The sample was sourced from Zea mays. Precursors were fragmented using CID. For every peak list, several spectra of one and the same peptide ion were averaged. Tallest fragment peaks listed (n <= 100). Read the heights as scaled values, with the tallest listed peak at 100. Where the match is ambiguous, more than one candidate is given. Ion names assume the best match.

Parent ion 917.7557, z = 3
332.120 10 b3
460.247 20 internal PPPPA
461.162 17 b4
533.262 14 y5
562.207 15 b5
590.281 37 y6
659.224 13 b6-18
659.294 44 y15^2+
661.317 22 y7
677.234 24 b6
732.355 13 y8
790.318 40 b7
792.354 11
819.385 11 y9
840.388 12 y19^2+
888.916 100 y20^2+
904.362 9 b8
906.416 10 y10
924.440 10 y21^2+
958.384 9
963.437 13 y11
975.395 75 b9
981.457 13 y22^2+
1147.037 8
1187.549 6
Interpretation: [Acetyl]-SAMETDINAPPPPAPAGEGSSAAGPSSSR
ID confidence: 99%
Mods: acetylation on the N-terminus
Formula: C113H179N33O45S
Calculated mass: 2750.2454 Da
Share of listed intensity explained: 94%
Bond coverage: 16 of 28
Stretches of unproven order: S1-M3, P11-A14, P15-E18, P25-R29